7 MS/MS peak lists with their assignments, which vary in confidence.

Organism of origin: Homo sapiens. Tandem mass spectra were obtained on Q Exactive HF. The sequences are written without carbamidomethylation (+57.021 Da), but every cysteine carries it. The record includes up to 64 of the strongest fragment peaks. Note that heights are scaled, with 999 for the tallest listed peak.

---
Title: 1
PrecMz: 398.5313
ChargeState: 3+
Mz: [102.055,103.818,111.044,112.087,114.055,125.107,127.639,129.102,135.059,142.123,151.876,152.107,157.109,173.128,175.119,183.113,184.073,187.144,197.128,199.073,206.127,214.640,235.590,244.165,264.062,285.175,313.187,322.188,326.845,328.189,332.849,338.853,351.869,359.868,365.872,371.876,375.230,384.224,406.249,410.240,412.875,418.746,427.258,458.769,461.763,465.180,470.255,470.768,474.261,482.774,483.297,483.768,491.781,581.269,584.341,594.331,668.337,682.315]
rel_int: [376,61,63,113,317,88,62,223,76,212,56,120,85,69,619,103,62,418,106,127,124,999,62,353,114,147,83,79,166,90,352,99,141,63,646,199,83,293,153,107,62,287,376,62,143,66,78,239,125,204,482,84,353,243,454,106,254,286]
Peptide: [+42.0106]-AESLRS[+79.9663]PRR
Reliability: 0.95
Mods: acetylation on the N-terminus and phosphorylation on S6
Backbone bonds with an ion: 3 of 8
Species: Homo sapiens
Annotation:
102.06  imm. E
112.09  imm. R-NH3
114.06  b_1
157.11  y_1-H2O
175.12  y_1
206.13  y_3-NH3++
214.64  y_3++
365.87  precursor-H3PO4+++
427.26  y_7-H3PO4++
491.78  y_8-H3PO4++
668.34  b_6-H3PO4

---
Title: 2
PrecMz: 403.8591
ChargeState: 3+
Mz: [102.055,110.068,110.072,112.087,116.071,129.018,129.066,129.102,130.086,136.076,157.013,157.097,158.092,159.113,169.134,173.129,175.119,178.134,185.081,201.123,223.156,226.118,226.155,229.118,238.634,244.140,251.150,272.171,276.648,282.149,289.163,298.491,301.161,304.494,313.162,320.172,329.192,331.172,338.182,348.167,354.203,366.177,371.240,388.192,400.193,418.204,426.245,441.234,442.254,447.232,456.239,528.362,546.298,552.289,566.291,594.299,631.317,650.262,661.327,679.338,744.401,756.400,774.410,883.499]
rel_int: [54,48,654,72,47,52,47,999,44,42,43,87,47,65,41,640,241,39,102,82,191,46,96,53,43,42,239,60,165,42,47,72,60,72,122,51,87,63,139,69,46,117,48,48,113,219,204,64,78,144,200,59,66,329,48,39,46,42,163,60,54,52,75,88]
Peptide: SLHLDKSSS[+79.9663]R
Reliability: 0.70
Other candidates: SLHLDKSS[+79.9663]SR (confidence 0.20); SLHLDKS[+79.9663]SSR (confidence 0.10)
Localization is not certain.
Species: Homo sapiens
Annotation (first sequence):
110.07  imm. H
112.09  imm. R-NH3
158.09  y_1-NH3
173.13  a_2
175.12  y_1
201.12  b_2
244.14  y_2-H3PO4
320.17  b_3-H2O
331.17  y_3-H3PO4
338.18  b_3
366.18  internal HLD
418.20  y_4-H3PO4
456.24  y_8-H3PO4++
546.30  y_5-H3PO4
566.29  b_5
661.33  y_6-H3PO4
774.41  y_7-H3PO4

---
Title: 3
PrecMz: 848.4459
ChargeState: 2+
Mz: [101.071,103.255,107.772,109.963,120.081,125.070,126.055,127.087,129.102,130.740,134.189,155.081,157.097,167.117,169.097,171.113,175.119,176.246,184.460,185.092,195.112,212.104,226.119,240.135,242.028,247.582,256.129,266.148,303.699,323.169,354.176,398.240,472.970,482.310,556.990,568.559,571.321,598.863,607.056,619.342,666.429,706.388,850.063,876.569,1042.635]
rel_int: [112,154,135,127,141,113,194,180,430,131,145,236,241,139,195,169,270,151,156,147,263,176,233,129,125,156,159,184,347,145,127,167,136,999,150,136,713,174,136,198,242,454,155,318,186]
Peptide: no peptide assigned

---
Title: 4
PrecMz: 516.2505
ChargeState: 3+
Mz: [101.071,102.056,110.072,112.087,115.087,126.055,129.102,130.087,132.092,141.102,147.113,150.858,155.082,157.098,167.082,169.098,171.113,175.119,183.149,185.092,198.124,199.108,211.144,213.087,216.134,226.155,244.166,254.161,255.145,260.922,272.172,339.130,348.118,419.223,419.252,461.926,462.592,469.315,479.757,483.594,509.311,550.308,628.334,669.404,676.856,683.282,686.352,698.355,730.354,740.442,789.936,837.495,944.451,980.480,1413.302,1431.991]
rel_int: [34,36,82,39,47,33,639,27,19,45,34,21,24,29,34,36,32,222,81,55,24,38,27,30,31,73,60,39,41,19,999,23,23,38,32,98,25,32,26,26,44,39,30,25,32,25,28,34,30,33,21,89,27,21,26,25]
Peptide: no reliable match

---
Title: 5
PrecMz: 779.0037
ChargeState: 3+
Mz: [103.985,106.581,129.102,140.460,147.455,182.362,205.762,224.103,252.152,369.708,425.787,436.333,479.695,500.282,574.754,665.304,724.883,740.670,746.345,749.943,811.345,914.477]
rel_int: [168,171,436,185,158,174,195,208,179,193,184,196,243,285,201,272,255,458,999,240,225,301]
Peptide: unassigned

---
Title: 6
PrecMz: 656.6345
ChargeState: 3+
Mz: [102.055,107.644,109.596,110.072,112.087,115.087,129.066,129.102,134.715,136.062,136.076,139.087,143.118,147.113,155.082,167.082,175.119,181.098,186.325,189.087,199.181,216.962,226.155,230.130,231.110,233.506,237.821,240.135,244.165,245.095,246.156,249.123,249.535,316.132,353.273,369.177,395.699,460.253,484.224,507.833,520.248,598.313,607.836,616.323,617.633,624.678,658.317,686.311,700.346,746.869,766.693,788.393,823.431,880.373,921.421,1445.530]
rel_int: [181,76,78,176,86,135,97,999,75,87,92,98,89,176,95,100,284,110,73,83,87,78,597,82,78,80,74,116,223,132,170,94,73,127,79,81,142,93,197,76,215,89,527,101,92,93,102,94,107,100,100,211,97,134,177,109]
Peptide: not identified

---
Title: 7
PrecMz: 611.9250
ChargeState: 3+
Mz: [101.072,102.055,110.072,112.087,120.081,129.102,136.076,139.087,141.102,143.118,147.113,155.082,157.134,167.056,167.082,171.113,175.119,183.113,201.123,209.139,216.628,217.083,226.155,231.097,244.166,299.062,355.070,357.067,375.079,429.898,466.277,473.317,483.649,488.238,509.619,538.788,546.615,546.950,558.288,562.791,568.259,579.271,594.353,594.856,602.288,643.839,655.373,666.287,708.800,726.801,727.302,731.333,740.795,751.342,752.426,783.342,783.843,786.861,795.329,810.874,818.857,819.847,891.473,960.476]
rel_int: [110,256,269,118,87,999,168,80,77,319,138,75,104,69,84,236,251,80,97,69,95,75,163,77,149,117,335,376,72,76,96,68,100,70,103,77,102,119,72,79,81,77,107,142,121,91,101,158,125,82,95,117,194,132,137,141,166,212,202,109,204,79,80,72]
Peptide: VALSDDET[+79.9663]KETENM[+15.9949]R
Reliability: 0.80
Other candidates: VALS[+79.9663]DDETKETENM[+15.9949]R (confidence 0.15)
Localization is not certain.
Species: Homo sapiens
Annotation (first sequence):
102.06  imm. E
112.09  imm. R-NH3
143.12  a_2
171.11  b_2
175.12  y_1
568.26  y_9-H3PO4++
579.27  precursor-H3PO4+++
602.29  y_5-CH4SO
666.29  y_5
726.80  y_12-H3PO4++
727.30  y_12-H3PO4++ isotope
731.33  y_6-CH4SO
783.34  y_13-H3PO4++
783.84  y_13-H3PO4++ isotope
795.33  y_6
818.86  y_14-H3PO4++